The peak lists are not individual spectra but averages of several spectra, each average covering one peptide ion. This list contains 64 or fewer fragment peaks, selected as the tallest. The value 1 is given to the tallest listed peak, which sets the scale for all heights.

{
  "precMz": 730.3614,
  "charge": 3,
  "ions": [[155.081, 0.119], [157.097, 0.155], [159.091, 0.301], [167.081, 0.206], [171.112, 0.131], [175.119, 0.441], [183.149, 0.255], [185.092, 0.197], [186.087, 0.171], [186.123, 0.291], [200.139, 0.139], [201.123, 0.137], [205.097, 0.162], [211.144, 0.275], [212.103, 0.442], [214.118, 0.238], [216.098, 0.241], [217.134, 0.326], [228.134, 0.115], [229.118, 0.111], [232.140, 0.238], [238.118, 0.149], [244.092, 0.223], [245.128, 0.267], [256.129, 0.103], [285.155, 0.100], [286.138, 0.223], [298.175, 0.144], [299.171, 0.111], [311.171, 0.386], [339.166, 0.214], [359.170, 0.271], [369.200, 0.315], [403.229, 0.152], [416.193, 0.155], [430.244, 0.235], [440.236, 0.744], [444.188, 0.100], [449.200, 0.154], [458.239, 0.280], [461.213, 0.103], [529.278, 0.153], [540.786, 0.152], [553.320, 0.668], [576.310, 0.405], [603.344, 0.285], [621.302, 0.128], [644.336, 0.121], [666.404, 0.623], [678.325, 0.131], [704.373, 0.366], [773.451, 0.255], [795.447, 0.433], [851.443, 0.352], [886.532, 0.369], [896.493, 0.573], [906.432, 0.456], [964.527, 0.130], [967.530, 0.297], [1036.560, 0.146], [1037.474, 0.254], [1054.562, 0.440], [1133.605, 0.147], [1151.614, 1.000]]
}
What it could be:
#1 FPN[Deamidated]VYGIDMPSATELIAHGR (prob. 0.99)
Modified residues: deamidation on N3
Calculated mass: 2188.0623 Da
Matched intensity: 51%
Bond coverage: 12 of 19
From protein: Amidophosphoribosyltransferase (purF, P0AG16)
Residues whose order the peaks leave open: F1-P2, N3-M9
Assigned peaks: 1151.61 is y11; 440.24 is y4; 553.32 is y5; 666.40 is y6; 896.49 is y8; 175.12 is y1; 1054.56 is y10; 795.45 is y7; 576.31 is y11++; 217.13 is a2; 369.20 is y3; 967.53 is y9; 245.13 is b2; 232.14 is y2; 286.14 is int(GID); 167.08 is int(PS-H2O); 185.09 is int(PS); 157.10 is int(PS-CO); 449.20 is int(YGID); 238.12 is int(PSA-H2O); 1133.61 is y11-H2O; 1036.56 is y10-H2O; 201.12 is int(ID-CO); 171.11 is int(GI); 229.12 is int(ID); 256.13 is int(PSA)

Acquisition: Source organism: Escherichia coli. Frag. method: HCD.